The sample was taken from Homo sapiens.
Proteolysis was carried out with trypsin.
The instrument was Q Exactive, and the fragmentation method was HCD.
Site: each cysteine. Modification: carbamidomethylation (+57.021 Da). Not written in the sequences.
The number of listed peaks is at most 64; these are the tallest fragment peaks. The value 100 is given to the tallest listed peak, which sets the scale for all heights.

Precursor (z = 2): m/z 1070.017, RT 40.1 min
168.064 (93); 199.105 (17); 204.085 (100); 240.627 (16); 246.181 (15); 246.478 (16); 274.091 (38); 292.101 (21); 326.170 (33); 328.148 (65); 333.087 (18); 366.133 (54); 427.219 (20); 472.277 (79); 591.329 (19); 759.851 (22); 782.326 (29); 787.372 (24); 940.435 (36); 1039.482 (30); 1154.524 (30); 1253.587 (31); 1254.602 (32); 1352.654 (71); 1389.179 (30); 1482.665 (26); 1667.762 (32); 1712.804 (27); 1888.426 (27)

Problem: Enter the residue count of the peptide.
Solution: The peptide has 19 residues.

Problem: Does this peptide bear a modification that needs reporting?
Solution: None to report.

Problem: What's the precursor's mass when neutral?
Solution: The neutral mass is 2138.019 Da, from (m/z − 1.00728) × 2.

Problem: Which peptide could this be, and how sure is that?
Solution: TPEVTCVVVDVSHEDPEVK, very high, 99%

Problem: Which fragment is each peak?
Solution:
m/z 246.181: y2
m/z 472.277: y4
m/z 940.435: y8
m/z 1154.524: y10
m/z 1253.587: y11
m/z 1352.654: y12
m/z 1712.804: y15
m/z 199.105: b2
m/z 328.148: b3
m/z 427.219: b4
m/z 787.372: b7
m/z 1667.762: b15
m/z 326.170: internal PEV

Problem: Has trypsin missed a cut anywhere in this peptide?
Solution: No, none.

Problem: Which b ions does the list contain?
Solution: b2, b3, b4, b7 and b15.